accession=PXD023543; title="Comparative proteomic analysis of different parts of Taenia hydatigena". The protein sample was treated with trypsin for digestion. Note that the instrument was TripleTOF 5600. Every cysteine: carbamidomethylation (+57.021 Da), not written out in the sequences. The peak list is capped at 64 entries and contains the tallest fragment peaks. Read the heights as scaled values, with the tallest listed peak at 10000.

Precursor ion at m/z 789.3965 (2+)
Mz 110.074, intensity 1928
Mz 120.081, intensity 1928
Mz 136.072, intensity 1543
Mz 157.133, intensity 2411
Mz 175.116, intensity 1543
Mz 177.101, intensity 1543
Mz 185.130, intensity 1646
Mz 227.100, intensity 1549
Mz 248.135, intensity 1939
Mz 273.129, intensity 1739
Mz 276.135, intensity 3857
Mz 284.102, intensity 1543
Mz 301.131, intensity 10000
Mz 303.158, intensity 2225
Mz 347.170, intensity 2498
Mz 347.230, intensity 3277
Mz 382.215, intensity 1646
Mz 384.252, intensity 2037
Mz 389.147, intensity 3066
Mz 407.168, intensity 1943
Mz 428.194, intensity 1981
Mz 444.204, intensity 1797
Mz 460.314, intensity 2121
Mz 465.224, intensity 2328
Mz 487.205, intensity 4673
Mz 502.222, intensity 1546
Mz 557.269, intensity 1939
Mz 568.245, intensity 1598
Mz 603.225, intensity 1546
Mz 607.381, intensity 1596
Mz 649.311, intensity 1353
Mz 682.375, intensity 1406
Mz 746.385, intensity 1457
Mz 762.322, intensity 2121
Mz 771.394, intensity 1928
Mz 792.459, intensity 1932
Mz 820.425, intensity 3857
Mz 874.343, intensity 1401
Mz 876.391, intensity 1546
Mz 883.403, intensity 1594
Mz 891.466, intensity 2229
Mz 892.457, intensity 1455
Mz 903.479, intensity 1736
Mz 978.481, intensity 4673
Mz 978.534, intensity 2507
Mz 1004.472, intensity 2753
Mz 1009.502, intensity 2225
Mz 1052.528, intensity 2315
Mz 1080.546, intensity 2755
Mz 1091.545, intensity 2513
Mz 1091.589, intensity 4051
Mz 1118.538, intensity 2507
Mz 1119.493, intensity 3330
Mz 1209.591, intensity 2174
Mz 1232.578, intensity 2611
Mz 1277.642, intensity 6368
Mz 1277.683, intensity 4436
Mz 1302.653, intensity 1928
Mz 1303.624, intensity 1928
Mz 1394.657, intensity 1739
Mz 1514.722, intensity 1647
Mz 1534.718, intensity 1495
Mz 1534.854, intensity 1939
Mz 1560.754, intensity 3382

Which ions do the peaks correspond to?
y1 +R at 175.116 | y7 at 820.425 | y8 +A at 891.466 | y9 +S at 978.481 | y10 +L at 1091.589 | y11 +W at 1277.683 | b2 +YH at 301.131 | b3 +W at 487.205 | a2 at 273.129 | imm(H) at 110.074 | imm(Y) at 136.072

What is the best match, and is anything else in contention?
YHWLSAPQAYVSR
Estimated probability: 0.99

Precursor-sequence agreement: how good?
Theoretical m/z = 789.3966, thus error = -0.1 ppm.

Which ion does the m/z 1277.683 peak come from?
The identity of the m/z 1277.683 peak is y11: the last 11 residues (WLSAPQAYVSR), charge 1+.